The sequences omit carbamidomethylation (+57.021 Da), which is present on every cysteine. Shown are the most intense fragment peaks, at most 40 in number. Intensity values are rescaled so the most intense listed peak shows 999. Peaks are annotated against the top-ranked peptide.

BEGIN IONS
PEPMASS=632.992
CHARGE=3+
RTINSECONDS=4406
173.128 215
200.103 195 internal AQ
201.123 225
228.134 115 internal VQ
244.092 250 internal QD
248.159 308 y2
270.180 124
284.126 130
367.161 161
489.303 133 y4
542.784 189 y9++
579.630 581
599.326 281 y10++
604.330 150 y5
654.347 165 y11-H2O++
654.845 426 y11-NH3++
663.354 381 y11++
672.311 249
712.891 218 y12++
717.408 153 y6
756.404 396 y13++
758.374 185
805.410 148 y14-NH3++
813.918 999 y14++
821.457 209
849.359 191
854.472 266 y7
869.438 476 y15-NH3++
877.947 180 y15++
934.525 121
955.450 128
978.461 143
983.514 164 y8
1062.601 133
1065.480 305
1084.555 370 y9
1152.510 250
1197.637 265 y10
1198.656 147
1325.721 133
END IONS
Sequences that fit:
- AAQDSVQLTEHLDQLTK 99%
Modified residues: none; Formula: C80H133N23O30; Monoisotopic mass: 1895.9589 Da; Matched intensity: 63%; Backbone bonds with an ion: 13 of 16; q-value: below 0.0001; Protein match: Niban apoptosis regulator 1 (Niban1, G3H9S0); Taxon: Cricetulus griseus; Measured neutral mass: 1895.954 Da; Residues whose order the peaks leave open: Q14-L15, T16-K17

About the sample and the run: The sample was taken from Cricetulus griseus. Sample details: strain: CHO-K1 (monoclonal antibody producing); material: cells; medium: SFM-II; treatment: temperature shift to 31 °C. Peptides were produced with trypsin as the protease. Precursors were fragmented using HCD; instrument: Orbitrap Eclipse.